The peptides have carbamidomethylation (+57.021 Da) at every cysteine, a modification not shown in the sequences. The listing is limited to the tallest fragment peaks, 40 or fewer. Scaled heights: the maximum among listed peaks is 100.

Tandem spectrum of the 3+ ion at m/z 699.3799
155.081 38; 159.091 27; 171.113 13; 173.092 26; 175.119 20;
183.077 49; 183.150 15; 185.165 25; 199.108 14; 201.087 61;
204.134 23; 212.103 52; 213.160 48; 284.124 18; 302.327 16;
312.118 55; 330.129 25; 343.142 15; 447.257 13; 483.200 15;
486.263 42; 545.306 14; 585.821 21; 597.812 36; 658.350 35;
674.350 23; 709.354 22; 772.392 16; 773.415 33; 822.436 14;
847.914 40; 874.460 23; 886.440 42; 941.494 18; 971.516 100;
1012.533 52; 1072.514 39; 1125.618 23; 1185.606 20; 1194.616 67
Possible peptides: {"KAVAVLEDDALPTVEEIQR": 0.90}
Calculated monoisotopic mass: 2095.1161 Da
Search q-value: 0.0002
Measured neutral mass: 2095.118 Da
Fragment ions: y1 at 175.12, y8++ at 486.26, y4 at 545.31, y5 at 674.35, y6 at 773.42, y7 at 874.46, b9 at 941.49, y8 at 971.52, b10 at 1012.53, b11 at 1125.62
Likely co-fragmented peptide: EAEAPNMGTPGAFLFDKDGK/3 at m/z 699.00, with b2 at 201.09, y2 at 204.13, b3 at 330.13, y4 at 447.26, y6 at 709.35, y7 at 822.44, y11 at 1194.62

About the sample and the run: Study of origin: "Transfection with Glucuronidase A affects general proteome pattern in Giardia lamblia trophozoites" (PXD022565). Organism: Giardia duodenalis assemblage B. Conditions of this sample: strain: WBC6; material: trophozoites; genotype: wild type (untransfected); medium: modified TYI-S-33. Proteins were proteolysed with trypsin. Spectra from Q Exactive HF, fragmentation method HCD.